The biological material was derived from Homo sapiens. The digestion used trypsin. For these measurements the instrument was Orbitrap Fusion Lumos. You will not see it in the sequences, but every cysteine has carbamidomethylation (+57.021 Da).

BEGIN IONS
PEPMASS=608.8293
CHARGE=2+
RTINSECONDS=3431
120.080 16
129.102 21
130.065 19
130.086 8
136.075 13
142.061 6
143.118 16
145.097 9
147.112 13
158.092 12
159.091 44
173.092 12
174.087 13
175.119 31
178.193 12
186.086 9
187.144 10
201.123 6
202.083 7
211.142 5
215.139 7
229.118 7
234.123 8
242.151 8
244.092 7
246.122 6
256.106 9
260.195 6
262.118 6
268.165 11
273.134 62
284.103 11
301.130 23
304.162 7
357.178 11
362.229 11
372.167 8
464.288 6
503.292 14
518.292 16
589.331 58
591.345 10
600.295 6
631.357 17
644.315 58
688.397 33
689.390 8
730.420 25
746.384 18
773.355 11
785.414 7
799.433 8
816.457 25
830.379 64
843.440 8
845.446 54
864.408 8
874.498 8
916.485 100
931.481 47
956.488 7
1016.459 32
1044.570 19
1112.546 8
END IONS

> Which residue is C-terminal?
Arginine (R)

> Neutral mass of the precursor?
Multiplying (m/z − 1.00728) by 2 gives a neutral mass of 1215.644 Da.

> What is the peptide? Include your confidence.
ATLDQVATLER - 99%

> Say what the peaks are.
- 145.097: a2
- 158.092: y1-NH3
- 173.092: b2
- 175.119: y1
- 268.165: b3-H2O
- 304.162: y2
- 357.178: internal-LDQ
- 518.292: y4
- 589.331: y5
- 688.397: y6
- 799.433: y7-NH3
- 816.457: y7
- 931.481: y8
- 1044.570: y9